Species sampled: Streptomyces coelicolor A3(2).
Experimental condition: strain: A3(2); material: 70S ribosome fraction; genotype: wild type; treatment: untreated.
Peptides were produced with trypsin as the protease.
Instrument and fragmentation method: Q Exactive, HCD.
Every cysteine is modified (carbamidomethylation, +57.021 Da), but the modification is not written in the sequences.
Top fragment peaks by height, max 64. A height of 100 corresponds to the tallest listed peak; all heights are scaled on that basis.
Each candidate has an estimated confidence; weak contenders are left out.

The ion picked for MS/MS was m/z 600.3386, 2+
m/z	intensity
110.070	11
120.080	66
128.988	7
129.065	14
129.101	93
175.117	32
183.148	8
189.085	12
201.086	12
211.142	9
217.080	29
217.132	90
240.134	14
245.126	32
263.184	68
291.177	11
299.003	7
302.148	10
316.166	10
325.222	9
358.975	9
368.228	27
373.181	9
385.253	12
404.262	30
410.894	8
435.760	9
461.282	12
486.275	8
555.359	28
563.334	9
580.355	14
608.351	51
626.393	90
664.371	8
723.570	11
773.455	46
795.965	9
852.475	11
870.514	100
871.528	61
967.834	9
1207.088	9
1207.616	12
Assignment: TDIPFAGLPLR (99%)
Elemental formula: C56H90N14O15 | Mass error: -7.0 ppm | Explained intensity: 41% | Cleavages seen: 7 of 10 | Protein's organism: Streptomyces coelicolor
Marked peaks:
m/z 175.117: y(1)
m/z 385.253: y(3)
m/z 555.359: y(5)
m/z 626.393: y(6)
m/z 773.455: y(7)
m/z 870.514: y(8)
m/z 435.760: y(8) 2+
m/z 217.080: b(2)
m/z 368.228: y(3)-NH3
m/z 189.085: a(2)
m/z 316.166: int PFA
m/z 373.181: int PFAG
m/z 120.080: F immonium